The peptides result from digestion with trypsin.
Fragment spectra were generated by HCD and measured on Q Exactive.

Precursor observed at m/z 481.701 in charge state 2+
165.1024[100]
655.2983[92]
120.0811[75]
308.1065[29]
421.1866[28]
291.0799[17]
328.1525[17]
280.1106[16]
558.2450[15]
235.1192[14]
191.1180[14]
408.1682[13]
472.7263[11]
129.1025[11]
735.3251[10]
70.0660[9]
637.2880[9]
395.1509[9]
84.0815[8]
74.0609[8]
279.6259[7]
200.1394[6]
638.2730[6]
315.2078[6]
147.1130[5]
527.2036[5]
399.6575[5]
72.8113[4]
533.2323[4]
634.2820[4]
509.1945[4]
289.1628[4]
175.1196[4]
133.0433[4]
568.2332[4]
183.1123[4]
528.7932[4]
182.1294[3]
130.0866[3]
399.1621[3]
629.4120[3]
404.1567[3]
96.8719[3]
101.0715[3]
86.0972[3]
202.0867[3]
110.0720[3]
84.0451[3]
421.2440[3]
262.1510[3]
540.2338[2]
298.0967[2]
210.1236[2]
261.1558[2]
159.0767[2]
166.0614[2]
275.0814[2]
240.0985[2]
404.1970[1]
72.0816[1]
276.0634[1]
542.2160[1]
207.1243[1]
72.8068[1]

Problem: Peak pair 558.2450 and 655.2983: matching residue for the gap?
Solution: Gap: 97.0533 | Match: proline (P) | Residue mass: 97.0528

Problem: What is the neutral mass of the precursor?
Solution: Using (m/z − 1.00728) × 2, the mass is 961.387 Da.

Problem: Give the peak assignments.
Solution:
147.1130 y1
261.1558 y2
421.1866 y3
558.2450 y4
279.6259 y4 2+
655.2983 y5
328.1525 y5 2+
408.1682 y6 2+
308.1065 b2
542.2160 b4
129.1025 y1-H2O
130.0866 y1-NH3
404.1567 y3-NH3
540.2338 y4-H2O
638.2730 y5-NH3
399.6575 y6-NH3 2+
280.1106 a2
207.1243 internal PH-CO
235.1192 internal PH
275.0814 internal C(cam)N
298.0967 internal HC(cam)
395.1509 internal C(cam)PH
509.1945 internal PHC(cam)N
70.0660 immonium P
84.0815 immonium K-NH3
110.0720 immonium H
120.0811 immonium F
133.0433 immonium C(cam)

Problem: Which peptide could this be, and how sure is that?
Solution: FC(cam)PHC(cam)NK
How sure: 0.99

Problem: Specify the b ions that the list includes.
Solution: b2 and b4.

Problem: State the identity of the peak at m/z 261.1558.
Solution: The ion at m/z 261.1558 is y2, corresponding to the last 2 residues (NK), charge 1+.